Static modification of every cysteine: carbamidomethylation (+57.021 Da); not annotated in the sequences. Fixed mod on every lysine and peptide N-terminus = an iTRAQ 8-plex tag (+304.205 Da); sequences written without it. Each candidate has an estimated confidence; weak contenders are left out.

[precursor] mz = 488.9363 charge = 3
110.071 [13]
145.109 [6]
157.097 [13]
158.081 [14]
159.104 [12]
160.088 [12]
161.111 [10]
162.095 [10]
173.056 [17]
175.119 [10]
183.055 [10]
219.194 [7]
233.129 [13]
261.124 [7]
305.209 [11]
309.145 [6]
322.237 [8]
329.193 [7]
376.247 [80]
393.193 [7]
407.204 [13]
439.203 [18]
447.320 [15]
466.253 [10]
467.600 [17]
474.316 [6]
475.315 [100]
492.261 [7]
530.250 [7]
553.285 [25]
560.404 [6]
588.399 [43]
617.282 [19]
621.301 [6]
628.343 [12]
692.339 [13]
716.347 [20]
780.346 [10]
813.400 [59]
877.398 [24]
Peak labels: [(175.119, "y(1) +R"), (393.193, "y(3) +AM[Oxidation]"), (530.250, "y(4) +H"), (617.282, "y(5) +S"), (309.145, "y(5)^2"), (780.346, "y(6) +Y"), (877.398, "y(7) +P"), (439.203, "y(7)^2"), (376.247, "b(1) +A"), (475.315, "b(2) +V"), (588.399, "b(3) +L"), (329.193, "y(3)-CH4SO"), (466.253, "y(4)-CH4SO"), (553.285, "y(5)-CH4SO"), (716.347, "y(6)-CH4SO"), (813.400, "y(7)-CH4SO"), (407.204, "y(7)-CH4SO^2"), (447.320, "a(2)"), (560.404, "a(3)"), (467.600, "precursor-CH4SO^3"), (233.129, "int(PY-CO)"), (261.124, "int(PY)"), (110.071, "imm H")]
Hits: {"AVLPYSHAM[Oxidation]R": "99%"}
Mods: oxidation on M9
Formula: C58[13C]7H105N18[15N]O17S
Theoretical neutral mass: 1463.7862 Da
Precursor mass error: +0.6 ppm
Species: Phaeodactylum tricornutum
Stretches of unproven order: A8-M9

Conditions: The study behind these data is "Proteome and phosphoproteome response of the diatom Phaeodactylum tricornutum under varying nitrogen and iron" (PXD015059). In terms of species, the sample is from Phaeodactylum tricornutum. Sample details: material: cells. Digestion protease: trypsin. Instrument = LTQ Orbitrap Velos.